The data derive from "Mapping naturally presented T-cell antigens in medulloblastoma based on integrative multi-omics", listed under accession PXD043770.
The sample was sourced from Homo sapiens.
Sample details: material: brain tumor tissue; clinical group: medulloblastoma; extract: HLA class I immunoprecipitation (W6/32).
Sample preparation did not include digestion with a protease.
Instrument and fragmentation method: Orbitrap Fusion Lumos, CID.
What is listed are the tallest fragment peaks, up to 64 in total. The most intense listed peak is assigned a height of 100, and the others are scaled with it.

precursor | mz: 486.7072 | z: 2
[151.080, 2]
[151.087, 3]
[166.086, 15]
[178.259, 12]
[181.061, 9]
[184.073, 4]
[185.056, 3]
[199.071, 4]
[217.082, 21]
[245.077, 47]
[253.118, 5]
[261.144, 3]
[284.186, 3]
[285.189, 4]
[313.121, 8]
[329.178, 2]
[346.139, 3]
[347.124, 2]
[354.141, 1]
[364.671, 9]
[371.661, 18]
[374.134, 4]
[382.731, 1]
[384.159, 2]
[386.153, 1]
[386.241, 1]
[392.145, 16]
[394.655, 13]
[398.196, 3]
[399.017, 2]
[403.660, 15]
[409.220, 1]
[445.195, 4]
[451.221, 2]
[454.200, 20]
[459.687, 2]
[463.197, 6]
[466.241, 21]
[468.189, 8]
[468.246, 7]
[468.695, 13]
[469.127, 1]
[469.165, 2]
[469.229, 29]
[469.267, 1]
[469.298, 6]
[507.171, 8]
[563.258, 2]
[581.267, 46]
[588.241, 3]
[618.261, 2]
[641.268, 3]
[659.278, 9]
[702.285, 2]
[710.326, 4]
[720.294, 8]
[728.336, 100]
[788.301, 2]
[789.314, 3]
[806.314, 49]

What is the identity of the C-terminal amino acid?
Phenylalanine, F.

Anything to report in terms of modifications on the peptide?
No.

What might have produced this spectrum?
DEFDGRSF
Confidence: confident

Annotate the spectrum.
ion	m/z
y1	166.086
y2	253.118
y3	409.220
y4	466.241
y5	581.267
y6	728.336
y6 2+	364.671
b2	245.077
b3	392.145
b4	507.171
b6	720.294
y5-H2O	563.258
y6-H2O	710.326
b3-H2O	374.134
b6-H2O	702.285
b7-H2O	789.314
a2	217.082
Apparently also in the isolation window: SEHFSAM[+15.9949]F, charge 2, m/z 486.20; its peaks: y2 313.121, b3 354.141, y3 384.159, b5 588.241, y5 618.261, b6 659.278, b7 806.314